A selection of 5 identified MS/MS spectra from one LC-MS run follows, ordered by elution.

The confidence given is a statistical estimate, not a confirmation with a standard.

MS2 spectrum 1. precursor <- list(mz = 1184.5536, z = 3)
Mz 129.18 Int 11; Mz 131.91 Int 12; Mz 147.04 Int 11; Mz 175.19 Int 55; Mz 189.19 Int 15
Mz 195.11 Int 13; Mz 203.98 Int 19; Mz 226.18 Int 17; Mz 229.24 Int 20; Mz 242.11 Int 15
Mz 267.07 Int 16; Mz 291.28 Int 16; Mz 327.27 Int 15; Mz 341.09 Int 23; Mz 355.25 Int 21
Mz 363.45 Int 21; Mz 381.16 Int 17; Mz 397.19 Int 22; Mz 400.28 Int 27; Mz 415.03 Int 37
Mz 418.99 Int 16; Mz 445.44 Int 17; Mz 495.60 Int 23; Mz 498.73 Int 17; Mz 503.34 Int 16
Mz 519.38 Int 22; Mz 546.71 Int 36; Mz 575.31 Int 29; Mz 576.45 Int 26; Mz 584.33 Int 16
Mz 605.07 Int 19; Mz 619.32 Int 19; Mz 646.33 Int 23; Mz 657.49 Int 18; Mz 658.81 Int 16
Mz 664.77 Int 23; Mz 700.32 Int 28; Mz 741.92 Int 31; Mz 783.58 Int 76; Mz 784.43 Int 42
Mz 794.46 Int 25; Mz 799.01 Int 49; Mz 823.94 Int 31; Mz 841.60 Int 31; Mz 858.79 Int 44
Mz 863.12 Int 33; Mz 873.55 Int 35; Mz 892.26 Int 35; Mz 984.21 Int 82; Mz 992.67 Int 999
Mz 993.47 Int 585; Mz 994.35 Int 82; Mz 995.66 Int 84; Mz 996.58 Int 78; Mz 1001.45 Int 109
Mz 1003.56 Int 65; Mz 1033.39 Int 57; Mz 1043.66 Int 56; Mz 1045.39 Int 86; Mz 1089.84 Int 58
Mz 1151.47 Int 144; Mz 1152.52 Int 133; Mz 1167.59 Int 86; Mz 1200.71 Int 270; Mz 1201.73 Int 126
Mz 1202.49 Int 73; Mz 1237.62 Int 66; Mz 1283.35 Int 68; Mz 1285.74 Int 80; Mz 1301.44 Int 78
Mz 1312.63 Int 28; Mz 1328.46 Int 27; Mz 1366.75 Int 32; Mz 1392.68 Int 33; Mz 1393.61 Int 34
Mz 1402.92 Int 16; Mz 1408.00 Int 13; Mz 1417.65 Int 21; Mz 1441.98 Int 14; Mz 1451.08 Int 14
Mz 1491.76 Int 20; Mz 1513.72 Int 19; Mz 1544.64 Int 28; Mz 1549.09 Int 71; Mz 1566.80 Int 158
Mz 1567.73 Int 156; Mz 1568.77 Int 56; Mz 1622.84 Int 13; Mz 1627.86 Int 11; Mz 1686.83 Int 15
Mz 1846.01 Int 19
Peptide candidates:
1. LQTICMSGTGMRSVTGTPYWMSPEVISGEGYGR [90%]
Neutral mass: 3550.639 Da
Peak identities: 175.19 -> y1 | 363.45 -> y7++ | 863.12 -> b17++ | 984.21 -> b19-H2O++ | 992.67 -> b10 or b19++ | 1151.47 -> b21++ | 1366.75 -> b13 | 1566.80 -> b15

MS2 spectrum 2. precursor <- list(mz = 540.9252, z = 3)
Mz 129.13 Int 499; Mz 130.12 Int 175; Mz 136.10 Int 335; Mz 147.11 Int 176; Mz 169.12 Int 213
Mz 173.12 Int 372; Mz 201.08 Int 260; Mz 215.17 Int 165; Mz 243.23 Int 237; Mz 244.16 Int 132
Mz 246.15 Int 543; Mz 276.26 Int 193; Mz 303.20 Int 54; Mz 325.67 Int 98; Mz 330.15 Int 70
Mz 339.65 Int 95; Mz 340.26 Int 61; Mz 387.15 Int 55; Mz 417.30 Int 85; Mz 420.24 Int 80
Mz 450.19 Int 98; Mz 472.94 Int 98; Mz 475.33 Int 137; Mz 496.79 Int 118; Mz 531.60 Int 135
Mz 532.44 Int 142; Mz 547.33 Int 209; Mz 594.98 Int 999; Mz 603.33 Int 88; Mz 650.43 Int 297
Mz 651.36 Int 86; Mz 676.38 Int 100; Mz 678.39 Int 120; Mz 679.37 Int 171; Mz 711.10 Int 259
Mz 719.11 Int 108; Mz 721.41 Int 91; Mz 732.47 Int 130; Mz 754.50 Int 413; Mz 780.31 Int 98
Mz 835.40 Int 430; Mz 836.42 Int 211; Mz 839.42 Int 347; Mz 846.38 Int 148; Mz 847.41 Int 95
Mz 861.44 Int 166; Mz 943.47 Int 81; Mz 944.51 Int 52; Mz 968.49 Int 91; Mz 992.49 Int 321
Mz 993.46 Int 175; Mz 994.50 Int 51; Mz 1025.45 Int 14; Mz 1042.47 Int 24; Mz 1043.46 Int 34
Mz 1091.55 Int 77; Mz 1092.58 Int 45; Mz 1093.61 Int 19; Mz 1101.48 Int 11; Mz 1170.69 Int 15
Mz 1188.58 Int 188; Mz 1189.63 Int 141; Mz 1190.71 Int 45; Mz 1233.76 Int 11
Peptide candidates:
1. LSCEPVMEEKAQEK [90%]
Neutral mass: 1619.754 Da
Peak identities: 129.13 -> y1-H2O | 147.11 -> y1 | 173.12 -> a2 | 201.08 -> b2 | 276.26 -> y2 | 387.15 -> y3-NH3 | 475.33 -> y4 | 496.79 -> y8++ | 594.98 -> y10++ | 603.33 -> y5 | 650.43 -> y11-H2O++ | 711.10 -> y12++ | 732.47 -> y6 | 754.50 -> y13++ | 861.44 -> y7 | 992.49 -> y8 | 993.46 -> y8 13C | 1091.55 -> y9 | 1092.58 -> y9 13C | 1188.58 -> y10 | 1189.63 -> y10 13C

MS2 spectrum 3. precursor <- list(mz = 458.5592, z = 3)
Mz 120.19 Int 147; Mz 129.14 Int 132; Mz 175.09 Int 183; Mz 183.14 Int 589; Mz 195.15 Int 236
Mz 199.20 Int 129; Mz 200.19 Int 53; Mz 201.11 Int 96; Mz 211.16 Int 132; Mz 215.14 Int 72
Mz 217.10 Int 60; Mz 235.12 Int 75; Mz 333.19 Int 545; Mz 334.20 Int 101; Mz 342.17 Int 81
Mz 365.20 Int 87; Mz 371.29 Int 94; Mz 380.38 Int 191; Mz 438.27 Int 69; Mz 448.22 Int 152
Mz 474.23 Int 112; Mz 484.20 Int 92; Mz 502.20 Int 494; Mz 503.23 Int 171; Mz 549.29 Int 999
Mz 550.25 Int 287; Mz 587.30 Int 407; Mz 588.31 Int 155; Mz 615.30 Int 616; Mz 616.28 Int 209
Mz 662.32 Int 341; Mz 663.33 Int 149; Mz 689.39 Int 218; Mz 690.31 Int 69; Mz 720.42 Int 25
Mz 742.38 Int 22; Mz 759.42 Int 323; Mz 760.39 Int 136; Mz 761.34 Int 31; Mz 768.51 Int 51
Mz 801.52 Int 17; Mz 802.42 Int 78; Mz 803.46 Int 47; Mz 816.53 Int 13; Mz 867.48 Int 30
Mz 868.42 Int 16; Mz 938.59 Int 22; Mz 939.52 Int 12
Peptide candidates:
1. HGFCGIPITDTGR [90%]
Neutral mass: 1372.656 Da
Peak identities: 120.19 -> imm F | 175.09 -> y1 | 195.15 -> b2 | 215.14 -> y2-NH3 | 333.19 -> y3 | 342.17 -> b3 | 371.29 -> y7-H2O++ | 380.38 -> y7++ | 448.22 -> y4 | 474.23 -> a5 | 484.20 -> b5-H2O | 502.20 -> b5 | 503.23 -> b5 13C | 549.29 -> y5 | 550.25 -> y5 13C | 615.30 -> b6 | 616.28 -> b6 13C | 662.32 -> y6 | 663.33 -> y6 13C | 742.38 -> y7-NH3 | 759.42 -> y7 | 760.39 -> y7 13C

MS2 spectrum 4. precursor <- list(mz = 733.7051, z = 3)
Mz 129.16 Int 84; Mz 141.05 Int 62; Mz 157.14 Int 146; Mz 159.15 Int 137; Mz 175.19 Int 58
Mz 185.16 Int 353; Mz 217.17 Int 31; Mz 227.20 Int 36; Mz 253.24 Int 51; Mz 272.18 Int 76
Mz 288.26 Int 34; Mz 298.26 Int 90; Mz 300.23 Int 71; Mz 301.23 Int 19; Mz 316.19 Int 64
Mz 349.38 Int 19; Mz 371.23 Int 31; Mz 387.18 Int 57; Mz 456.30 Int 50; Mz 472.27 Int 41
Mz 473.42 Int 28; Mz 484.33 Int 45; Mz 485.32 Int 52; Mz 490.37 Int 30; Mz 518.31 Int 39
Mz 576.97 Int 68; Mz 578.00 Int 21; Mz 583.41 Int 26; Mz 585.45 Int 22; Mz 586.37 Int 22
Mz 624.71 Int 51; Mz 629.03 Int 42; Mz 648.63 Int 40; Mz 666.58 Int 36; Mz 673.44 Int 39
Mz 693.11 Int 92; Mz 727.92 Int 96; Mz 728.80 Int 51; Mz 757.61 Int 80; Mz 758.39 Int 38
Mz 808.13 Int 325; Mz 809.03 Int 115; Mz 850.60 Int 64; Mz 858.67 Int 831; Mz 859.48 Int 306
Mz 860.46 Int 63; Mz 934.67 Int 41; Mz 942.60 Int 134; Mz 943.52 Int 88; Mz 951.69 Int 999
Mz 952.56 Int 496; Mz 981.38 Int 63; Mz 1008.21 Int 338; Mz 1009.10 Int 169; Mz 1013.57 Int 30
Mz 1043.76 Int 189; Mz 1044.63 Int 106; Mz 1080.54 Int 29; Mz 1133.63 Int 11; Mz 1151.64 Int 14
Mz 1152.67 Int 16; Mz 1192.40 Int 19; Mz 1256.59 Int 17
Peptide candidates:
1. IAIWTTECENREAVTHIGR [90%]
Neutral mass: 2198.093 Da
Peak identities: 157.14 -> a2 or y1-H2O | 159.15 -> imm W | 175.19 -> y1 | 185.16 -> b2 | 298.26 -> b3 | 484.33 -> b4 | 576.97 -> y10++ | 583.41 -> y5 | 585.45 -> b5 | 693.11 -> y12++ | 727.92 -> parent-H2O+++ | 757.61 -> y13++ | 808.13 -> y14++ | 858.67 -> y15++ | 942.60 -> y16-H2O++ | 951.69 -> y16++ | 1008.21 -> y17++ | 1043.76 -> y18++ | 1152.67 -> y10

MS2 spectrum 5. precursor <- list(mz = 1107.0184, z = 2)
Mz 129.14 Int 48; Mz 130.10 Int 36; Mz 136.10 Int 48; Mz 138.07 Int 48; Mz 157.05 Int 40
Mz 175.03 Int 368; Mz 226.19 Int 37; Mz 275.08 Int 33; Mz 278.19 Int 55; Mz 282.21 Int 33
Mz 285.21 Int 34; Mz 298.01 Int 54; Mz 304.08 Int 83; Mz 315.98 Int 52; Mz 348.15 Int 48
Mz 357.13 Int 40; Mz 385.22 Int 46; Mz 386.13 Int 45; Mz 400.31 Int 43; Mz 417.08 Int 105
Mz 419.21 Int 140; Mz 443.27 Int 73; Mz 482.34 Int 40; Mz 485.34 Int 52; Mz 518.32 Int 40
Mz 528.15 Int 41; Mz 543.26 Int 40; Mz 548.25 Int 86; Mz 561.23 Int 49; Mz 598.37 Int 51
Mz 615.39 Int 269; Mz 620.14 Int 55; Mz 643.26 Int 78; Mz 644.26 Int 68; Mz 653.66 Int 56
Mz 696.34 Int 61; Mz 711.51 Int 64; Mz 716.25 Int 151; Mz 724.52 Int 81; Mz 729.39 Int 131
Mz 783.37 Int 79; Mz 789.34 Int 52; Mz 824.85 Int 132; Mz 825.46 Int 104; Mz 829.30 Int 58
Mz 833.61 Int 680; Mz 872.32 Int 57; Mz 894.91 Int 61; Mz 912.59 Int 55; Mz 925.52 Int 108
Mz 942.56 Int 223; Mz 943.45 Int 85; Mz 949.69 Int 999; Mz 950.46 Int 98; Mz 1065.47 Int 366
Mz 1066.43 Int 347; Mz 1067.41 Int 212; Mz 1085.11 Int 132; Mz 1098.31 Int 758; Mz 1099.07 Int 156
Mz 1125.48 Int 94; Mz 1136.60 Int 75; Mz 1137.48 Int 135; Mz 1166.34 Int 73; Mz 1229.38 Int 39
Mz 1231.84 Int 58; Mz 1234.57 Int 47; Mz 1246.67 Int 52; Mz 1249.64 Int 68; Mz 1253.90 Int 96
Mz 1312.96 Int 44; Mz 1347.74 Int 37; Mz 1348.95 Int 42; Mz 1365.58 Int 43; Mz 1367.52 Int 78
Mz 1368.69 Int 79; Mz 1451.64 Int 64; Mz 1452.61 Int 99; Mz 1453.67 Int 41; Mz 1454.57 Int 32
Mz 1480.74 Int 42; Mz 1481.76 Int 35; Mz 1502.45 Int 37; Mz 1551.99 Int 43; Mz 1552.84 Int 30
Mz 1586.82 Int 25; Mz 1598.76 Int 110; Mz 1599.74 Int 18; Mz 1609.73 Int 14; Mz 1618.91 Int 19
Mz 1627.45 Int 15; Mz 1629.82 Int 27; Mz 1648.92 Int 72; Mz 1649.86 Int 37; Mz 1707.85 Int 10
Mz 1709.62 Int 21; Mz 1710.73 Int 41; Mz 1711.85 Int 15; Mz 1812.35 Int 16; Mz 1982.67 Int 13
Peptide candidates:
1. [+42.0106]-ASDCEPALNQAEGRNPTLER [90%]
Neutral mass: 2212.022 Da
Peak identities: 157.05 -> y1-H2O | 175.03 -> y1 | 304.08 -> y2 | 400.31 -> y3-NH3 | 419.21 -> b4 | 518.32 -> y4 | 548.25 -> b5 | 598.37 -> y5-NH3 | 615.39 -> y5 | 711.51 -> y6-H2O | 716.25 -> b7 | 729.39 -> y6 | 829.30 -> b8 | 833.61 -> y15++ | 925.52 -> y8-NH3 or b9-H2O | 942.56 -> y8 | 943.45 -> b9 | 949.69 -> y17++ | 1098.31 -> parent-H2O++ | 1125.48 -> b11-NH3 | 1480.74 -> y13-NH3 | 1481.76 -> y13-NH3 13C | 1598.76 -> b15 | 1599.74 -> b15 13C | 1648.92 -> y15-NH3 | 1649.86 -> y15-NH3 13C

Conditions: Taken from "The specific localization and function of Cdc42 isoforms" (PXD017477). The sample derives from Homo sapiens. The study asks whether the two splice isoforms of CDC42, the ubiquitous (CDC42u) and the brain isoform (CDC42b), bind different partners. GFP-tagged constitutively active forms of each isoform, and a GFP-only control, were expressed in HEK cells and pulled down with GFP-Trap beads. Co-precipitated proteins were identified by LC-MS/MS with 4 replicates per condition. Recorded for this sample: strain: HEK; material: cell lysate; extract: GFP-Trap immunoprecipitation, on-bead trypsin/LysC digest; time: 2 days after transfection. The enzyme used for digestion was trypsin. MS/MS on Orbitrap Fusion, fragmentation by HCD. The fragment scans are low resolution (about ±0.5 m/z).